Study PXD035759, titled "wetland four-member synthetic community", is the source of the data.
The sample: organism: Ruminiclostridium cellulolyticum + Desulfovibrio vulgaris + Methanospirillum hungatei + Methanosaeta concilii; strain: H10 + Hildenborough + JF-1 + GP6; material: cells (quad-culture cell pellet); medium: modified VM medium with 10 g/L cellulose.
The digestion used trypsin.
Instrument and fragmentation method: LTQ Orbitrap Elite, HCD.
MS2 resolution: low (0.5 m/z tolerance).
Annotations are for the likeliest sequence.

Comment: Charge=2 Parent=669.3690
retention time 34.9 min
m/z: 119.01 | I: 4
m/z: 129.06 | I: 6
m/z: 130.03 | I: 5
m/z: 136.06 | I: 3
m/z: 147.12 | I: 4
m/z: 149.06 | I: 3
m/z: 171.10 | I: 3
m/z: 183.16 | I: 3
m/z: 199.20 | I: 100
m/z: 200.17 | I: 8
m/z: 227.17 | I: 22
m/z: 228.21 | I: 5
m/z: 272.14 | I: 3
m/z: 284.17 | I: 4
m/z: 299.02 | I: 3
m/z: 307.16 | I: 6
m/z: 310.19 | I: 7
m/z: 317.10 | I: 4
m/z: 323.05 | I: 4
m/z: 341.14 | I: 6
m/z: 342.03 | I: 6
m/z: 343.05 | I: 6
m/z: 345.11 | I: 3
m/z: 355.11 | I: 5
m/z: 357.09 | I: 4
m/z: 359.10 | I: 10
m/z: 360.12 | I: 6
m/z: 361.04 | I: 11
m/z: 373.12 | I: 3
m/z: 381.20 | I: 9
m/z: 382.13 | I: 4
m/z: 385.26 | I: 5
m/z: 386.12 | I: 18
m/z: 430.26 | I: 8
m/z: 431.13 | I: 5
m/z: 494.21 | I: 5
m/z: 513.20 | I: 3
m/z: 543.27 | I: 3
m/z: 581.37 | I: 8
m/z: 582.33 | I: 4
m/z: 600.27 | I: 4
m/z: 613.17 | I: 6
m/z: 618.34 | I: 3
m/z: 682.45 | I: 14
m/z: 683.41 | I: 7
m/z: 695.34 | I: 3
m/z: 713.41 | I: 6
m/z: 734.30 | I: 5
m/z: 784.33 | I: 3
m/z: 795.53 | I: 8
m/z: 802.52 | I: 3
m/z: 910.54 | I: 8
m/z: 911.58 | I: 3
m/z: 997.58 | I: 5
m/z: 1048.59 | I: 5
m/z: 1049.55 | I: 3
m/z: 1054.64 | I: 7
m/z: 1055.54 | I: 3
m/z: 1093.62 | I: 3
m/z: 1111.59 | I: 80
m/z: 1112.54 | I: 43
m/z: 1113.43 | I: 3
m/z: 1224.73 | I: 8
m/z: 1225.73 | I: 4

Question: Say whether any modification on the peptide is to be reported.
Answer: No.

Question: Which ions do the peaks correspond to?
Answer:
147.12 y1
310.19 y2
381.20 y3
494.21 y4
581.37 y5
682.45 y6
795.53 y7
910.54 y8
997.58 y9
1054.64 y10
1111.59 y11
1224.73 y12
227.17 b2
284.17 b3
543.27 b6
129.06 y1-18
1093.62 y11-18
199.20 a2
136.06 imm. Y
582.33 y5 iso1
683.41 y6 iso1
911.58 y8 iso1
1055.54 y10 iso1
1112.54 y11 iso1
1225.73 y12 iso1

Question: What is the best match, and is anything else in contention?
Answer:
* IIGGSDITSIAYK | 99%